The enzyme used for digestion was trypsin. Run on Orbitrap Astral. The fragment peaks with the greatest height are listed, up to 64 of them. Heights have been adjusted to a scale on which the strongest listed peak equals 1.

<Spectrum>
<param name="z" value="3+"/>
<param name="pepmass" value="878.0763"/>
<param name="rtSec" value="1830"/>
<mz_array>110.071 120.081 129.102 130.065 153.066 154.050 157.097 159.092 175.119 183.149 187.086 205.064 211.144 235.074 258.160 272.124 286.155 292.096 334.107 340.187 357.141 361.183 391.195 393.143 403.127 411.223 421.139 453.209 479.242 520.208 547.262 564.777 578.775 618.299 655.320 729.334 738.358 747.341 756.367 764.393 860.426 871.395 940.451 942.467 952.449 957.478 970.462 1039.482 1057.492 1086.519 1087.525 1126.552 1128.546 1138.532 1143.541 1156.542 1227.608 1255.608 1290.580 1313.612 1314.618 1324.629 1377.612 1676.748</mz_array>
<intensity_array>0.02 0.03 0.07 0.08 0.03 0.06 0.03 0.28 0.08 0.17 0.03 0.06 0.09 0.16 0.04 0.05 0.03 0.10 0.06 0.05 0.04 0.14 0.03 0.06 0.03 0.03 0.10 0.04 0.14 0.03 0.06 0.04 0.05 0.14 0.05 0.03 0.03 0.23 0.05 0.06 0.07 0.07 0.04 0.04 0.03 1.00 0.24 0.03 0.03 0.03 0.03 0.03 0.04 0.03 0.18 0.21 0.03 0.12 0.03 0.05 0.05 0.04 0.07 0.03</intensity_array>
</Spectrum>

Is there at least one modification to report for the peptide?
Yes, it has oxidation on M13.

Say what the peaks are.
- 175.119: y(1) +R
- 361.183: y(3) +GE
- 547.262: y(4) +W
- 618.299: y(5) +A
- 747.341: y(6) +E
- 860.426: y(7) +I
- 957.478: y(8) +P
- 479.242: y(8)(2+)
- 1086.519: y(9) +E
- 1143.541: y(10) +G
- 1290.580: y(11) +M[+15.9949]
- 1377.612: y(12) +S
- 157.097: b(2) +GV
- 272.124: b(3) +D
- 655.320: b(6) +FVH
- 756.367: b(7) +T
- 871.395: b(8) +D
- 970.462: b(9) +V
- 1156.542: b(10) +W
- 578.775: b(10)(2+)
- 1255.608: b(11) +V
- 729.334: y(6)-H2O
- 940.451: y(8)-NH3
- 1313.612: y(12)-CH4SO
- 738.358: b(7)-H2O
- 952.449: b(9)-H2O
- 1138.532: b(10)-H2O
- 1324.629: b(12)-H2O
- 129.102: a(2)
- 942.467: a(9)
- 1128.546: a(10)
- 1227.608: a(11)
- 183.149: internal PI-CO
- 205.064: internal M[+15.9949]G
- 211.144: internal PI
- 235.074: internal SM[+15.9949]
- 258.160: internal VW-CO
- 286.155: internal VW
- 292.096: internal SM[+15.9949]G
- 334.107: internal M[+15.9949]GE
- 340.187: internal EPI
- 411.223: internal PIEA
- 421.139: internal SM[+15.9949]GE
- 453.209: internal VHTD
- 110.071: Imm-H
- 120.081: Imm-F
- 159.092: Imm-W
- 1087.525: y(9) M+1
- 1314.618: y(12)-CH4SO M+1

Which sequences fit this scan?
GVDFVHTDVWVSM[+15.9949]GEPIEAWGER
Est. probability: 99%
Next best: none close